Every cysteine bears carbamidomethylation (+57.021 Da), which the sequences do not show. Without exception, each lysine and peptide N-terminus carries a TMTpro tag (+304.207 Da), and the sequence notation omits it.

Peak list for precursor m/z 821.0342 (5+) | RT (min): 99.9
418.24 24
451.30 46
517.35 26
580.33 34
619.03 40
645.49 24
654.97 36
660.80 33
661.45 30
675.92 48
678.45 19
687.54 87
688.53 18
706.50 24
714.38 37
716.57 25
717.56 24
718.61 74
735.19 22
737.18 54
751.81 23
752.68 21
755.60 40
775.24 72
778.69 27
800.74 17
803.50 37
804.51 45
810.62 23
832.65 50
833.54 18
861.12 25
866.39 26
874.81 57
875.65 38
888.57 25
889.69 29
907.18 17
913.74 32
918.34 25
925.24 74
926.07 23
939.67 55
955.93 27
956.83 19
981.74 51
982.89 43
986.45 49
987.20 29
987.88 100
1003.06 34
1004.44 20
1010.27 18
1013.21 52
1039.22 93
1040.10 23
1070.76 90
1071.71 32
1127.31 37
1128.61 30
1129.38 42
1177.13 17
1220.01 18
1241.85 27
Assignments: 451.30 [y1 +K]; 580.33 [y2 +E]; 619.03 [y7++]; 687.54 [y8++ +H]; 810.62 [y10++ +FV]; 1013.21 [y13++ +FEE]; 675.92 [y13+++]; 1070.76 [y14++ +D]; 714.38 [y14+++]; 1127.31 [y15++ +L]; 751.81 [y15+++]; 1220.01 [y17++ +GQ]; 889.69 [y19+++ +LD]; 418.24 [b1 +I]; 517.35 [b2 +V]; 645.49 [b3 +Q]; 716.57 [b4 +A]; 888.57 [b6 +GD]; 718.61 [b8++ +KD]; 775.24 [b9++ +L]; 861.12 [b11++ +DG]; 925.24 [b12++ +Q]; 981.74 [b13++ +L]; 1039.22 [b14++ +D]; 1177.13 [b16++ +FE]; 1241.85 [b17++ +E]; 832.65 [b10++ or y4]; 1129.38 [y23+++ or b24+++]
Likeliest peptide: IVQAGDKDLDGQLDFEEFVHYLQDHEK
Certainty: 0.99
Alternative assignments: -
PTMs: only the fixed ones | Formula: C166[13C]21H285N39[15N]6O57 | Mass error: +0.8 ppm | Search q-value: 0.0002 | Source protein: Mitochondrial adenyl nucleotide antiporter SLC25A25 (SLC25A25, Q6KCM7) | Residues: 55-81 | Organism: Homo sapiens | Observed mass: 4100.135 Da | Order taken from the database: G5-D6, K7-D8, F15-E16, F18-V19, Y21-H25

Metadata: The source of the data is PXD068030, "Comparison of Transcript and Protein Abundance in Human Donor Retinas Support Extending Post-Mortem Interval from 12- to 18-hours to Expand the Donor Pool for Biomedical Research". Sample source (organism): Homo sapiens. Experimental condition: material: retina (macular punch inferior to fovea); mixed in multiplex: post-mortem interval 12 h and 18 h, 7 donors; fraction: high pH fraction 29% acetonitrile. The proteins had been digested by trypsin. Mass spectrometer: Orbitrap Eclipse. Fragmentation method: CID. Fragment m/z values are accurate only to about 0.5.